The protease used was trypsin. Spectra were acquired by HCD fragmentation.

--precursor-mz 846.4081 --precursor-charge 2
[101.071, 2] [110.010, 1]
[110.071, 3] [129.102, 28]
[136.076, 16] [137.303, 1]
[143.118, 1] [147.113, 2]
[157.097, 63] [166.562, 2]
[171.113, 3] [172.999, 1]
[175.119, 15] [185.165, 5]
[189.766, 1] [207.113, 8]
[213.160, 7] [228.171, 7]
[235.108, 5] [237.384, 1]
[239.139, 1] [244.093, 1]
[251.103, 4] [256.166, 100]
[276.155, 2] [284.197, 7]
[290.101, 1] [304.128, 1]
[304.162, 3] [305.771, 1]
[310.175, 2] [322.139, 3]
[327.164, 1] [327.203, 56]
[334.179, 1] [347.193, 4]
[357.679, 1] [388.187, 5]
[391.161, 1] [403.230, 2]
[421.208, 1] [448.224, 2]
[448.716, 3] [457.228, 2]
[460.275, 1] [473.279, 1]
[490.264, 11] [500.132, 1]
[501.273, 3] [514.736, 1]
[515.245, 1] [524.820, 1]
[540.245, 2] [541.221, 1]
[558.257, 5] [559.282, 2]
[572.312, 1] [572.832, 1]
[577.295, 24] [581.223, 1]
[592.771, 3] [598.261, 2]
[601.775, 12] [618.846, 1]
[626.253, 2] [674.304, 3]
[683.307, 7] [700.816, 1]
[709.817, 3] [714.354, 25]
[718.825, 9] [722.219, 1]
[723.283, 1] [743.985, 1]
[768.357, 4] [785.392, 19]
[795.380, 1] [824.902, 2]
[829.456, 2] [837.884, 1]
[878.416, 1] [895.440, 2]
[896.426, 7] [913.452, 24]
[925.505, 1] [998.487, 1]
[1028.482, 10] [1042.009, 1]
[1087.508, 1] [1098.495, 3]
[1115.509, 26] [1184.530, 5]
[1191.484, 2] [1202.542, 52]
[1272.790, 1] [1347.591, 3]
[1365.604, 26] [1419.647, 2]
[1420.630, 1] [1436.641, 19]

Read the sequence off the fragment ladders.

With m/z 846.4081 and charge 2+, the precursor has a neutral mass of 1690.802 Da.

From the C-terminus, the y series, with water plus one proton (19.018) as its origin:
y1 175.119: +156.101 = R
y2 304.162: +129.043 = E
y3 403.230: +99.068 = V
y? 714.354: +311.124 = residues not identified by this step
y? 785.392: +71.038 = A
y? 913.452: +128.060 = Q
y? 1028.482: +115.030 = D
y? 1365.604: +337.122 = residues not identified by this step
y? 1436.641: +71.037 = A
Subtract the last y ion from the whole peptide (MH+): 255.17 = a gap consistent with R + V

We read the b series from the N-terminus, starting from a proton (1.007):
b? 157.097: +156.090 = a gap consistent with R, or G + V
b? 256.166: +99.069 = V
b? 327.203: +71.037 = A
b? 490.264: +163.061 = Y
b? 577.295: +87.031 = S
b? 1115.509: +538.214 = residues not identified by this step
b? 1202.542: +87.033 = S

Across the two ladders, b 577.295 to the complement of y 1028.482: 87.04 = S
Across the two ladders, b 1115.509 to the complement of y 714.354: 137.05 = H
Across the two ladders, b 1202.542 to the complement of y 403.230: 87.04 = S

The steps fix [156.090 Da]VAYSSDQAHSSVER, where a mass stands for residues that they leave open.

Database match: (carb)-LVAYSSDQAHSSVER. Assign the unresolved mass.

Gap 156.090 -> (carb)-L (156.090)
The whole peptide comes to 1690.791 Da, against 1690.802 measured.

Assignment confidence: 0.99
Ions assigned:
101.071 → imm(Q)
110.071 → imm(H)
129.102 → a1
136.076 → imm(Y)
143.118 → internal VA-CO
157.097 → b1
171.113 → internal VA
175.119 → y1
207.113 → internal AY-CO
228.171 → a2
235.108 → internal AY
244.093 → internal DQ
251.103 → internal YS
256.166 → b2
290.101 → internal SSD
304.128 → internal AYS-H2O
304.162 → y2
322.139 → internal AYS
327.203 → b3
334.179 → internal VAY
403.230 → y3
421.208 → internal VAYS
448.224 → y8-H2O²⁺
448.716 → y8-NH3²⁺
457.228 → y8²⁺
490.264 → b4
558.257 → b10²⁺
559.282 → b5-H2O
577.295 → b5
592.771 → b11-H2O²⁺
601.775 → b11²⁺
674.304 → y12-H2O²⁺
683.307 → y12²⁺
709.817 → y13-H2O²⁺
714.354 → y6
718.825 → y13²⁺
768.357 → y14²⁺
785.392 → y7
837.884 → precursor-NH3²⁺
895.440 → y8-H2O
896.426 → y8-NH3
913.452 → y8
1028.482 → y9
1098.495 → b10-NH3
1115.509 → b10
1184.530 → b11-H2O
1202.542 → b11
1347.591 → y12-H2O
1365.604 → y12
1436.641 → y13